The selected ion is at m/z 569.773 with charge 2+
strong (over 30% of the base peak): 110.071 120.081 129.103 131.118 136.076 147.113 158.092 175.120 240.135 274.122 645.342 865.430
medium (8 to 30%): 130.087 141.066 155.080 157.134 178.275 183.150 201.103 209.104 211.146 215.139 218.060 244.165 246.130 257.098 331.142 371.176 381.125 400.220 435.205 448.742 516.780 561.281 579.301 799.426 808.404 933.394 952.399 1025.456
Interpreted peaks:
129.103,y1-H2O
130.087,y1-NH3
136.076,imm Y
147.113,y1
246.130,a2
274.122,b2
331.142,b3
371.176,int PLC[Carbamidomethyl]
381.125,int C[Carbamidomethyl]GY
435.205,y3
645.342,y5
808.404,y6
865.430,y7
1025.456,y8
Match: LC[Carbamidomethyl]GYPLC[Carbamidomethyl]QK
Confidence in the match: secure, 99%
Also possible: none close
Modifications: carbamidomethylation on C2 and carbamidomethylation on C7 | Formula: C49H79N13O14S2 | Explained intensity: 44% | Backbone bonds with an ion: 6 of 8 | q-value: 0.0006 | Order not shown by the fragments: P5-L6, C7-Q8

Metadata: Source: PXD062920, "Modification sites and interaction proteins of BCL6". Species: Homo sapiens. Sample details: material: BCL6 immunocomplex gel band; extract: BCL6 immunoprecipitation, in-gel trypsin digest; treatment: bait: BCL6. For digestion, trypsin was used. Recorded with HCD fragmentation (instrument: Orbitrap Fusion Lumos).